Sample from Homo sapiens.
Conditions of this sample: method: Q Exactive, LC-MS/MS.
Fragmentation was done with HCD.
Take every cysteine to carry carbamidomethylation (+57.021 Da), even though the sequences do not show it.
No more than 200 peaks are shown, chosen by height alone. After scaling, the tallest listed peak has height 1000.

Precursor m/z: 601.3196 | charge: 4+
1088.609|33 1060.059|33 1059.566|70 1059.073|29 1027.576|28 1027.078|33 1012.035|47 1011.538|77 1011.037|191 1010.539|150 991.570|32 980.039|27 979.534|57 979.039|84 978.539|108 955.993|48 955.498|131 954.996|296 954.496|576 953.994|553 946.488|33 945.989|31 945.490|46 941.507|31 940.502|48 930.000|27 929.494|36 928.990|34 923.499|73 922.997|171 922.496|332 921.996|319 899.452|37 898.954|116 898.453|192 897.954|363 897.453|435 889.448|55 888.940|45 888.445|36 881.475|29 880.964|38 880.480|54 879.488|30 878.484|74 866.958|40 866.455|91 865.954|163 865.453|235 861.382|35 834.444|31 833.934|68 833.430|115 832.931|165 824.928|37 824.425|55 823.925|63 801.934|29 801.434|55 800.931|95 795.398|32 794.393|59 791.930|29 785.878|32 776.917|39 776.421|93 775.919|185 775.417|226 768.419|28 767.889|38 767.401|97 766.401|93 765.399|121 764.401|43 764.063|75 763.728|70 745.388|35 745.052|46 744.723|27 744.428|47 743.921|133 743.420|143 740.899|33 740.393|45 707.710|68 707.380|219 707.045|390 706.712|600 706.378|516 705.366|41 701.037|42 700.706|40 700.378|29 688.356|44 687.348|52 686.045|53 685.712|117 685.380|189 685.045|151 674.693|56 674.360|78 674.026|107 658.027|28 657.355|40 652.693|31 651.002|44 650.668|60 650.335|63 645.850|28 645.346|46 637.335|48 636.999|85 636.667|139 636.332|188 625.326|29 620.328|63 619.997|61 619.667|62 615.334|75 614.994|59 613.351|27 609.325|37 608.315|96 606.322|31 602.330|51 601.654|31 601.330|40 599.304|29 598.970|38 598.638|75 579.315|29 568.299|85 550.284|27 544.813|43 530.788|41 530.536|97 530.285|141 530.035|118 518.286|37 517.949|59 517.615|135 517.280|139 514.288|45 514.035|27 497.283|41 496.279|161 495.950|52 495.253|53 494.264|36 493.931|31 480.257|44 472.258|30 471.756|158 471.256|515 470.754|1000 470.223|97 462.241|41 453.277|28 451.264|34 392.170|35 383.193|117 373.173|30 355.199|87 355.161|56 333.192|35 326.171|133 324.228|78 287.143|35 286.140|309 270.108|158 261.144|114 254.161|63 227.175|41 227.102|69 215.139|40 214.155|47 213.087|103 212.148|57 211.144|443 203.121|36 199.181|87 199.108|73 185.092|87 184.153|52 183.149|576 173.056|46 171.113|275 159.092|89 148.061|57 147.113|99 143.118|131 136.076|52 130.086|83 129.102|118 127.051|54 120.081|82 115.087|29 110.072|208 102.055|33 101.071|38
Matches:
1. IGDPLLEDTRM[+15.9949]GPLINRPHLE (0.99)
Modified residues: oxidation on M11; Formula: C104H172N30O33S; Calculated mass: 2401.2424 Da; Intensity explained: 62%; Cleavages seen: 15 of 20; From protein: 4-trimethylaminobutyraldehyde dehydrogenase (ALDH9A1, P49189); Protein positions: 317-337; Precursor neutral mass: 2401.249 Da
Marked peaks: 102.055 is E immonium | 110.072 is H immonium | 143.118 is a_2+ | 148.061 is y_1+ | 171.113 is b_2+ | 261.144 is y_2+ | 270.108 is internal-GDP | 286.140 is b_3+ | 287.143 is b_3+ isotope | 324.228 is internal-PLL | 326.171 is internal-DPL | 355.199 is a_4+ | 383.193 is b_4+ | 495.253 is y_4+ | 496.279 is b_5+ | 497.283 is b_5+ isotope | 517.280 is y_13+++ | 517.615 is y_13+++ isotope | 517.949 is y_13+++ 2nd isotope | 518.286 is y_13+++ 3rd isotope | 530.035 is y_18++++ | 530.285 is y_18++++ isotope | 530.536 is y_18++++ 2nd isotope | 530.788 is y_18++++ 3rd isotope | 544.813 is y_9++ | 568.299 is internal-PLLED | 598.638 is y_15+++ | 598.970 is y_15+++ isotope | 599.304 is y_15+++ 2nd isotope | 636.332 is y_16+++ | 636.667 is y_16+++ isotope | 636.999 is y_16+++ 2nd isotope | 637.335 is y_16+++ 3rd isotope | 674.026 is y_17+++ | 674.360 is y_17+++ isotope | 674.693 is y_17+++ 2nd isotope | 706.378 is y_18+++ | 706.712 is y_18+++ isotope | 707.045 is y_18+++ 2nd isotope | 707.380 is y_18+++ 3rd isotope | 743.420 is y_13-CH4SO++ | 743.921 is y_13-CH4SO++ isotope | 744.428 is y_13-CH4SO++ 2nd isotope | 744.723 is y_19+++ | 745.052 is y_19+++ isotope | 745.388 is y_19+++ 2nd isotope | 763.728 is y_20+++ | 764.063 is y_20+++ isotope | 764.401 is y_20+++ 2nd isotope | 765.399 is y_6+ | 766.401 is y_6+ isotope | 775.417 is y_13++ | 775.919 is y_13++ isotope | 776.421 is y_13++ 2nd isotope | 776.917 is y_13++ 3rd isotope | 800.931 is y_14-CH4SO++ | 801.434 is y_14-CH4SO++ isotope | 801.934 is y_14-CH4SO++ 2nd isotope | 823.925 is y_14-H2O++ | 824.425 is y_14-H2O++ isotope | 824.928 is y_14-H2O++ 2nd isotope | 832.931 is y_14++ | 833.430 is y_14++ isotope | 833.934 is y_14++ 2nd isotope | 865.453 is y_15-CH4SO++ | 865.954 is y_15-CH4SO++ isotope | 866.455 is y_15-CH4SO++ 2nd isotope | 866.958 is y_15-CH4SO++ 3rd isotope | 878.484 is y_7+ | 879.488 is y_7+ isotope | 888.445 is y_15-H2O++ | 888.940 is y_15-NH3++ | 889.448 is y_15-NH3++ isotope | 897.453 is y_15++ | 897.954 is y_15++ isotope | 898.453 is y_15++ 2nd isotope | 898.954 is y_15++ 3rd isotope | 921.996 is y_16-CH4SO++ | 922.496 is y_16-CH4SO++ isotope | 922.997 is y_16-CH4SO++ 2nd isotope | 923.499 is y_16-CH4SO++ 3rd isotope | 953.994 is y_16++ | 954.496 is y_16++ isotope | 954.996 is y_16++ 2nd isotope | 955.498 is y_16++ 3rd isotope | 978.539 is y_17-CH4SO++ | 979.039 is y_17-CH4SO++ isotope | 979.534 is y_17-CH4SO++ 2nd isotope | 980.039 is y_17-CH4SO++ 3rd isotope | 991.570 is y_8+ | 1010.539 is y_17++ | 1011.037 is y_17++ isotope | 1011.538 is y_17++ 2nd isotope | 1012.035 is y_17++ 3rd isotope